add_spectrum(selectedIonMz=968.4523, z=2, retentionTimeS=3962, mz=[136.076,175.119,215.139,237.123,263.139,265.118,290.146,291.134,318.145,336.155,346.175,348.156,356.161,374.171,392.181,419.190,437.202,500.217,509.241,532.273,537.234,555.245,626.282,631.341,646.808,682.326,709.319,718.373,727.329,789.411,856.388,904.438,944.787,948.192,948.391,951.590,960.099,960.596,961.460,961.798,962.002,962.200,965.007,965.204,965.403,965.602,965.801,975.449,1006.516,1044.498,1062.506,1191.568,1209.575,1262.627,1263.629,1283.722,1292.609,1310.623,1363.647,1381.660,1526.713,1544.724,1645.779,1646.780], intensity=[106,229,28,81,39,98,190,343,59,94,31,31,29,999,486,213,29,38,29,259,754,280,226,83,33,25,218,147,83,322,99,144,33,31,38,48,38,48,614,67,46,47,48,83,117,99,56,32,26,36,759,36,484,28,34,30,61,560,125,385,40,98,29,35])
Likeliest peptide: [+27.9949]-YVTYATFTGDASVLEDR (prob. 90%)
PTMs: formylation on the N-terminus
Elemental formula: C86H126N20O31
Calculated mass: 1934.8898 Da
Assignments:
175.119,y_1
290.146,y_2
419.190,y_3
532.273,y_4
631.341,y_5
718.373,y_6
789.411,y_7
904.438,y_8
961.460,y_9
1062.506,y_10
1209.575,y_11
1310.623,y_12
1381.660,y_13
1544.724,y_14
1645.779,y_15
291.134,b_2
392.181,b_3
555.245,b_4
626.282,b_5
727.329,b_6
975.449,b_8
1044.498,y_10-H2O
1191.568,y_11-H2O
1292.609,y_12-H2O
646.808,y_12-H2O(2+)
1363.647,y_13-H2O
682.326,y_13-H2O(2+)
1526.713,y_14-H2O
374.171,b_3-H2O
537.234,b_4-H2O
709.319,b_6-H2O
856.388,b_7-H2O
263.139,a_2
237.123,int(TY-CO)
265.118,int(TY)
318.145,int(TYA-H2O)
336.155,int(TYA)
437.202,int(TYAT)
136.076,imm Y
1646.780,y_15 13C

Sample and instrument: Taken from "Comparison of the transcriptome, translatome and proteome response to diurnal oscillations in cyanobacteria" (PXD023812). This sample is of Synechocystis sp. PCC 6803 substr. GT-I origin. Sample details: strain: PCC 6803 substrain GT-I; material: cells; medium: BG-11; setting: turbidostat photobioreactor, artificial day-night light regime, 7% CO2. The sample was digested using trypsin. Acquisition details: instrument Q Exactive HF, fragmentation HCD.